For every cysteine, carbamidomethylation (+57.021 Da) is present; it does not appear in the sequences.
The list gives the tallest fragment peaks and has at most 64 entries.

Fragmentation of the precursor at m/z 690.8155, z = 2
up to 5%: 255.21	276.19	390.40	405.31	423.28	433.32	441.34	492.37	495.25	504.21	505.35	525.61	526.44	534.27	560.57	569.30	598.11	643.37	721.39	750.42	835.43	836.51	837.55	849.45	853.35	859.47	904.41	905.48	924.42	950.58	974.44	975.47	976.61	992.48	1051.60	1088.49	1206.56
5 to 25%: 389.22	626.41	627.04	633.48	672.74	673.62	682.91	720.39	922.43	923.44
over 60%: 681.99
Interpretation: EGGSKSDSEDITR [0.99]
Modifications: none
Elemental formula: C53H89N17O26
Calculated mass: 1379.6165 Da
Intensity explained: 68%
Bonds covered: 8 of 12
Organism: Homo sapiens
Measured neutral mass: 1379.616 Da
Order taken from the database: G3-K5, I11-R13
Marked peaks: 389.22 = y(3), 390.40 = y(3) isotope, 504.21 = y(4), 598.11 = y(11)^2+, 626.41 = y(12)^2+, 633.48 = y(5), 643.37 = b(7)-H2O, 681.99 = p-H2O^2+, 720.39 = y(6), 721.39 = y(6) isotope, 835.43 = y(7), 849.45 = a(9), 922.43 = y(8), 923.44 = y(8) isotope, 974.44 = b(10)-H2O, 992.48 = b(10)

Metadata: Taxonomy: Homo sapiens. Conditions of this sample: strain: MCF-7; material: cells; extract: immunoprecipitate, in-gel trypsin digest. For digestion, trypsin was used. Fragment tolerance: 0.5 m/z.